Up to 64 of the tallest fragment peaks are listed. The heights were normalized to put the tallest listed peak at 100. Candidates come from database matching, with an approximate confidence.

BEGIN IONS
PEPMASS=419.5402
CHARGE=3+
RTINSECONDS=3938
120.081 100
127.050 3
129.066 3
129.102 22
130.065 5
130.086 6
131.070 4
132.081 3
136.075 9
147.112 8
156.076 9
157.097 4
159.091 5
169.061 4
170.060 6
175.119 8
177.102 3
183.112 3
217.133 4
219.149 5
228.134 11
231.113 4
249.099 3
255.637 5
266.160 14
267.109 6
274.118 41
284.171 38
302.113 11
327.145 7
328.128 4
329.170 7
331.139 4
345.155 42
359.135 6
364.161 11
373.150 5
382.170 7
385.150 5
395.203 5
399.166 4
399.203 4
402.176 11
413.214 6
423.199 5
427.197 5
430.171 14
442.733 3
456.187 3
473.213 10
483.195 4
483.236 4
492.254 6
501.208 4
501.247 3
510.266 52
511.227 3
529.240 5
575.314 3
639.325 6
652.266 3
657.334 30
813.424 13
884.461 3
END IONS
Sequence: AD(-h2o)GFAGVFPEHK, probability 0.85
Modified residues: dehydration on D2
Formula: C59H81N15O16
Calculated mass: 1255.5986 Da
Matched intensity: 68%
Observed mass: 1255.599 Da
Stretches of unproven order: A1-D2, G3-F4
Annotation: Imm-F at 120.081, y(4) at 510.266, a(4) at 345.155, y(2) at 284.171, y(5) at 657.334, y(1)-H2O at 129.102, y(2)-H2O at 266.160, y(7) at 813.424, internal-D(-h2o)GF at 302.113, internal-AGV at 228.134, internal-PEH at 364.161, a(6) at 473.213, y(1) at 147.112, y(5)++ at 329.170, y(1)-NH3 at 130.086, internal-EH at 267.109, y(4)-H2O at 492.254, y(5)-H2O at 639.325, y(3) at 413.214, b(4) at 373.150, y(3)-H2O at 395.203, y(4)++ at 255.637, b(6) at 501.208, b(2) at 169.061, b(6)-H2O at 483.195, internal-GV at 157.097, internal-EH-H2O at 249.099, y(8) at 884.461, internal-FPEH at 511.227, internal-AG at 129.066, y(8)++ at 442.733

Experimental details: The analysed material came from Marchantia polymorpha. Proteins were cut into peptides with trypsin. MS/MS on Orbitrap Exploris 480, fragmentation by HCD.